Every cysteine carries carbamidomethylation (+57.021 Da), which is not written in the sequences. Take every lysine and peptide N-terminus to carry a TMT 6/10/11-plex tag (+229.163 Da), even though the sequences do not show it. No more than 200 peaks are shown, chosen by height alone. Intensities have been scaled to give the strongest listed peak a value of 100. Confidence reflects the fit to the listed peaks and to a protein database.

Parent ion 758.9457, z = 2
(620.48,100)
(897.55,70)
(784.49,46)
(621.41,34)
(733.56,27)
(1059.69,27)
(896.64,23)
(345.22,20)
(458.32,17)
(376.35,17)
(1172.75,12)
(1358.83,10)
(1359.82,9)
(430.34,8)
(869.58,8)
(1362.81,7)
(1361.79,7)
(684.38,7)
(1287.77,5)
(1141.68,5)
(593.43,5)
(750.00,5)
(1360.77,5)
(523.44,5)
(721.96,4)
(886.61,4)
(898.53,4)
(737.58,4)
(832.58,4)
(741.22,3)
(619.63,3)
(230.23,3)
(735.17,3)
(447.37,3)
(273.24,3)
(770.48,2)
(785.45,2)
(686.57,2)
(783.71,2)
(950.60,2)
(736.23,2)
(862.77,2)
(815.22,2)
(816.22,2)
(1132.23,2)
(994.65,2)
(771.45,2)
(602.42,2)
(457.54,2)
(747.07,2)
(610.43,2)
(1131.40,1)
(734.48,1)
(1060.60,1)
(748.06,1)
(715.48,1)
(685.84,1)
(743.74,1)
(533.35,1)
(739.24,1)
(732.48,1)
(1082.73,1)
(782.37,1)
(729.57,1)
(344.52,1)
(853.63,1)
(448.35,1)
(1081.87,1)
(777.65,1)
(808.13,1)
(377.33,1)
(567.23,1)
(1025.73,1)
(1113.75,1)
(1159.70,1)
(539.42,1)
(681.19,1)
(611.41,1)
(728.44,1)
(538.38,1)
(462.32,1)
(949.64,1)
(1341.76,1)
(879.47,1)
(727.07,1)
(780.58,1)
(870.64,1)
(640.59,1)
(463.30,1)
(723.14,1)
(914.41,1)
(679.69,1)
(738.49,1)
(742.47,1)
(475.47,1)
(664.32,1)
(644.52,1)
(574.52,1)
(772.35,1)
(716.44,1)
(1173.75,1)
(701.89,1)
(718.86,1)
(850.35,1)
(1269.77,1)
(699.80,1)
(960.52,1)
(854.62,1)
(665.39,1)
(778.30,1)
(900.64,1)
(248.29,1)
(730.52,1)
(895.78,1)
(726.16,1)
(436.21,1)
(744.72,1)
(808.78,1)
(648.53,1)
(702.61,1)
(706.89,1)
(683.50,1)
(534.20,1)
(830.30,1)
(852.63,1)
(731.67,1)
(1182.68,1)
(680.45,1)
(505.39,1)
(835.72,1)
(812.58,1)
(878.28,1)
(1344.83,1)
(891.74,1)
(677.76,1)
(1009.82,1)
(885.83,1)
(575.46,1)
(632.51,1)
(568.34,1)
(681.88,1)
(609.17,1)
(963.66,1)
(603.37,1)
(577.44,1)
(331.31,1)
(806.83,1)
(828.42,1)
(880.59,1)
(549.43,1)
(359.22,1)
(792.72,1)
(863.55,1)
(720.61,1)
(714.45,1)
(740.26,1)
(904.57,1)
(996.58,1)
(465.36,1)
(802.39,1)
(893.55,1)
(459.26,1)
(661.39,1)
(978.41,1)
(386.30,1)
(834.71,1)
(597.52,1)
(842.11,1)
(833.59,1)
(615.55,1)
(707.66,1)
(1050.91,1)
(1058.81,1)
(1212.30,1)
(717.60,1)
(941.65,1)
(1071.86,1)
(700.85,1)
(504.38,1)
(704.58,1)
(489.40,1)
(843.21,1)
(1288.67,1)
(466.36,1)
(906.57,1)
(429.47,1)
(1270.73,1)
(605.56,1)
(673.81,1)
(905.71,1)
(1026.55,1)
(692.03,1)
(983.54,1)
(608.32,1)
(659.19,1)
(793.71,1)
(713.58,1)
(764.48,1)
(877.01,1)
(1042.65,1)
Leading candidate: DIYYLPFK, probability 0.99
Mods: only the fixed ones
Elemental formula: C70[13C]8H115N11[15N]2O17
Monoisotopic mass: 1515.8743 Da
Mass error: +1.7 ppm
Intensity explained: 62%
Bond coverage: 7 of 7
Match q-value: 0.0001
Source protein: von Willebrand factor A domain-containing protein 8 (VWA8, A3KMH1)
Position in protein: 265-272
Residues the ladder does not order: none
Matched peaks: 376.35 [y1] | 523.44 [y2] | 620.48 [y3] | 733.56 [y4] | 896.64 [y5] | 1059.69 [y6] | 1172.75 [y7] | 345.22 [b1] | 458.32 [b2] | 784.49 [b4] | 897.55 [b5] | 1141.68 [b7] | 430.34 [a2] | 593.43 [a3] | 869.58 [a5] | 750.00 [precursor-H2O(2+)] | 377.33 [y1 M+1] | 459.26 [b2 M+1] | 734.48 [y4 M+1] | 785.45 [b4 M+1] | 898.53 [b5 M+1] | 1060.60 [y6 M+1] | 1173.75 [y7 M+1]

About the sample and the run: The biological source of the sample is Homo sapiens. Conditions of this sample: run type: fraction series; strain: Jurkat; material: cells; health: T-cell acute lymphoblastic leukemia cell line; time: 4 hours; tmt channels: vehicle (DMSO) x3, ALV1 1 µM, ALV2 1 µM; fraction: 10. The peptides result from digestion with trypsin. Data were collected with CID fragmentation on Orbitrap Fusion Lumos. Expect fragment mass errors of up to 0.5 m/z.